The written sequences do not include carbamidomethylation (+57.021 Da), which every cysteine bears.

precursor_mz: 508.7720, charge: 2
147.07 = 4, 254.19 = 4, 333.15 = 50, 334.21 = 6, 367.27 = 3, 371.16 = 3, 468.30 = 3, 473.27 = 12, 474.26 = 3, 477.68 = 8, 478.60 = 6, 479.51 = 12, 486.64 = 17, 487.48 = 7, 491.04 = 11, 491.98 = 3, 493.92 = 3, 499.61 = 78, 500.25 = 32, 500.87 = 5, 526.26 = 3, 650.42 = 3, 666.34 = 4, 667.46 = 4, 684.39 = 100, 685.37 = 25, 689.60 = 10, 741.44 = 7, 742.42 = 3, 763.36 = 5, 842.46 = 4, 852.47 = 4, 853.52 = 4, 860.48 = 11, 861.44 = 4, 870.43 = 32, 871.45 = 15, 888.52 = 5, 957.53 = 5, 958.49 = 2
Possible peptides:
* RPLTTDGEK (99%)
Chemical formula: C42H73N13O16
Intensity explained: 68%
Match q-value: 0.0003
Protein: Uncharacterized protein YusI (yusI, O32175)
Residues: 95-103
Measured neutral mass: 1015.529 Da
Order not fixed by the main ion series: T5-D6
Fragment matches: 147.07 -> y1, 254.19 -> b2, 333.15 -> y3, 367.27 -> b3, 468.30 -> b4, 499.61 -> precursor-H2O++, 650.42 -> y6, 666.34 -> b6-H2O, 684.39 -> b6, 685.37 -> b6 isotope, 741.44 -> b7, 742.42 -> b7 isotope, 763.36 -> y7, 852.47 -> b8-H2O, 860.48 -> y8, 861.44 -> y8 isotope, 870.43 -> b8, 871.45 -> b8 isotope

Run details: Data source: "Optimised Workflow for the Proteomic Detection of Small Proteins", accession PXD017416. The sample originates from Bacillus subtilis subsp. subtilis str. 168. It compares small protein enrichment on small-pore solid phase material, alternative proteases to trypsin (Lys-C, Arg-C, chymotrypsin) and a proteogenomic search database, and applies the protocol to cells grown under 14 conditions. Experimental condition: strain: 168 trp+; material: cells; extract: Lys-C digest; method: LTQ Orbitrap Elite, CID. The protease here was trypsin. Fragmented by CID. The fragment scans are low resolution (about ±0.5 m/z).